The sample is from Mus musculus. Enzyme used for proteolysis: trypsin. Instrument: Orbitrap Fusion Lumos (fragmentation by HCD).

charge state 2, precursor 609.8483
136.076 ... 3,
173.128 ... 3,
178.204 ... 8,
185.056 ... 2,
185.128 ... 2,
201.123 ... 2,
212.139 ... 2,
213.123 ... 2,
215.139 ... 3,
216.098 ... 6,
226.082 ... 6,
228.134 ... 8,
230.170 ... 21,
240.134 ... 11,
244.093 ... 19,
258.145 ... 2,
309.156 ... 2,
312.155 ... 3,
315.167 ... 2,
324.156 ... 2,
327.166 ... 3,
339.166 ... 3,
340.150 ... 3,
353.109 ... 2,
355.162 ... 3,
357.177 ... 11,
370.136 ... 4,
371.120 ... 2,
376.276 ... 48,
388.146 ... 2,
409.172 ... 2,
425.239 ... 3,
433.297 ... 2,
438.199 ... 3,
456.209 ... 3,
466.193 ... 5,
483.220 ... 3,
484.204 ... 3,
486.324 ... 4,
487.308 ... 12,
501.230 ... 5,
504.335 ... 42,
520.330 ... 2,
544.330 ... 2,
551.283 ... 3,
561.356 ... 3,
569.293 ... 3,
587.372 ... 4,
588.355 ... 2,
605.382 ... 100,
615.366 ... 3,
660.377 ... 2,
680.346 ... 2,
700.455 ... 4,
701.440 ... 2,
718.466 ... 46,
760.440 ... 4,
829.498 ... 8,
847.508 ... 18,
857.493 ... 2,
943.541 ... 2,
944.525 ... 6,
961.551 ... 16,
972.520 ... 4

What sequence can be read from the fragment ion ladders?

Neutral precursor mass: 1217.682 Da, from m/z 609.8483 at charge 2+.

The y series is read from the C-terminus and starts from water plus a proton (19.018):
y1 376.276: +357.258 = K(+229.16)
y2 504.335: +128.059 = Q
y3 605.382: +101.047 = T
y4 718.466: +113.084 = L/I
y5 847.508: +129.042 = E
y6 961.551: +114.043 = N
Difference between MH+ and the last y ion: 257.14 = tentatively R + T, order unknown

For the b series, read from the N-terminus and start from a proton (1.007):
b ion 258.145: +257.138 = tentatively R + T, order unknown
b ion 501.230: +243.085 = tentatively D + Q, or E + N, or G + W, order unknown

The steps fix [257.138 Da]NELTQK(tmt), where a mass stands for residues that they leave open. I and L are not distinguished.

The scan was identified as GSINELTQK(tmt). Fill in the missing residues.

The gap of 257.138 is GSI, calculated 257.138.
Peptide mass: 1217.682 Da (calculated).

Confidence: secure, 99%
Assigned peaks: 376.276 -> y1 | 504.335 -> y2 | 605.382 -> y3 | 718.466 -> y4 | 847.508 -> y5 | 961.551 -> y6 | 258.145 -> b3 | 501.230 -> b5 | 486.324 -> y2-H2O | 487.308 -> y2-NH3 | 587.372 -> y3-H2O | 588.355 -> y3-NH3 | 700.455 -> y4-H2O | 701.440 -> y4-NH3 | 829.498 -> y5-H2O | 943.541 -> y6-H2O | 944.525 -> y6-NH3 | 240.134 -> b3-H2O | 355.162 -> b4-NH3 | 483.220 -> b5-H2O | 484.204 -> b5-NH3 | 173.128 -> int SI-CO | 201.123 -> int SI | 215.139 -> int LT | 216.098 -> int NE-CO | 226.082 -> int NE-H2O | 228.134 -> int IN | 244.093 -> int NE | 315.167 -> int SIN | 339.166 -> int INE-H2O | 357.177 -> int INE | 230.170 -> cleaved tag